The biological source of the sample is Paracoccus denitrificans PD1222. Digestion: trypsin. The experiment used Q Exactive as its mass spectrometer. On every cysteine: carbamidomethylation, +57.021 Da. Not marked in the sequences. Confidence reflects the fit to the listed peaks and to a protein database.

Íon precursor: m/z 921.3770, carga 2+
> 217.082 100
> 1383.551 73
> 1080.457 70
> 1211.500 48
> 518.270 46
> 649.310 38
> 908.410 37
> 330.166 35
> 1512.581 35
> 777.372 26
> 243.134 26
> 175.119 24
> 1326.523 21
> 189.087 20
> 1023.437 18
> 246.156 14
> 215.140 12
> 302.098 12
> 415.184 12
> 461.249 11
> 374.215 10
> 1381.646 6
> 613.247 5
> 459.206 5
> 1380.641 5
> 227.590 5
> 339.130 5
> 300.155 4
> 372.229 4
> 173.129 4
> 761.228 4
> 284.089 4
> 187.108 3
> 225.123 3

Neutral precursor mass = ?
A neutral mass of 1840.739 Da follows from (m/z − 1.00728) × 2.

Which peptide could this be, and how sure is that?
SEIEGDMGDMQMGSQAR [near certain]

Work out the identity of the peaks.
[(175.119, "y1+"), (189.087, "a2+"), (215.140, "internal EI-CO"), (217.082, "b2+"), (225.123, "internal EI-H2O"), (243.134, "internal EI"), (246.156, "y2+"), (284.089, "internal EGD-H2O"), (300.155, "internal IEG"), (302.098, "internal EGD"), (330.166, "b3+"), (374.215, "y3+"), (415.184, "internal IEGD"), (459.206, "b4+"), (461.249, "y4+"), (518.270, "y5+"), (613.247, "b6-H2O+"), (649.310, "y6+"), (777.372, "y7+"), (908.410, "y8+"), (1023.437, "y9+"), (1080.457, "y10+"), (1211.500, "y11+"), (1326.523, "y12+"), (1383.551, "y13+"), (1512.581, "y14+")]

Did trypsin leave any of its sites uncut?
Zero missed sites.

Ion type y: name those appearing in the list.
y1, y2, y3, y4, y5, y6, y7, y8, y9, y10, y11, y12, y13 and y14.

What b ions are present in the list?
b2, b3 and b4.